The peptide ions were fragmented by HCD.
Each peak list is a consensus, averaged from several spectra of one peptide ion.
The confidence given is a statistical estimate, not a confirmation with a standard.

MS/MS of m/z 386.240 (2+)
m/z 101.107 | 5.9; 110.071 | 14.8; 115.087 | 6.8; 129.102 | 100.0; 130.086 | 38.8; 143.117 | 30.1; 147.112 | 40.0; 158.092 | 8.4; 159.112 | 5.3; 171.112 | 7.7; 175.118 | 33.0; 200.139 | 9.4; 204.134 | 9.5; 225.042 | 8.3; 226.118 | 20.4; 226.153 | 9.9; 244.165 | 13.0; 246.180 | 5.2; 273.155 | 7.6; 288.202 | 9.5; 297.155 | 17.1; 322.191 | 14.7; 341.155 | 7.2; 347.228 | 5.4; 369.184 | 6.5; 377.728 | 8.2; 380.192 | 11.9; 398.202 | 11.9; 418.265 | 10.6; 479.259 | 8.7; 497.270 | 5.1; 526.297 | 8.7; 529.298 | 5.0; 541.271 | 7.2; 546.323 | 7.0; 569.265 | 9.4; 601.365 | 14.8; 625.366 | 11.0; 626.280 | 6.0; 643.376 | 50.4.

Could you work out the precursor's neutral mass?
Computed: 770.465 Da. Method: (m/z − 1.00728) × 2.

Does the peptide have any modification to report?
No modification to report.

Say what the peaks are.
147.11 -> y1+, 246.18 -> y2+, 347.23 -> y3+, 418.27 -> y4+, 546.32 -> y5+, 643.38 -> y6+, 322.19 -> y6++, 226.15 -> b2+, 526.30 -> b5+, 625.37 -> b6+, 129.10 -> y1-H2O+, 130.09 -> y1-NH3+, 529.30 -> y5-NH3+, 101.11 -> a1+, 377.73 -> precursor-NH3++, 297.16 -> int. PQA, 398.20 -> int. PQAT, 497.27 -> int. PQATV

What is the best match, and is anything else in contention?
1. KPQATVK (almost certain, 99%)

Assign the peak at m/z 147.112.
m/z 147.112 represents y1+, namely the last residue (K), charge 1+.

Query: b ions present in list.
b2, b5 and b6.

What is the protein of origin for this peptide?
Cell division protein DamX (damX, P11557), residues 267 to 273.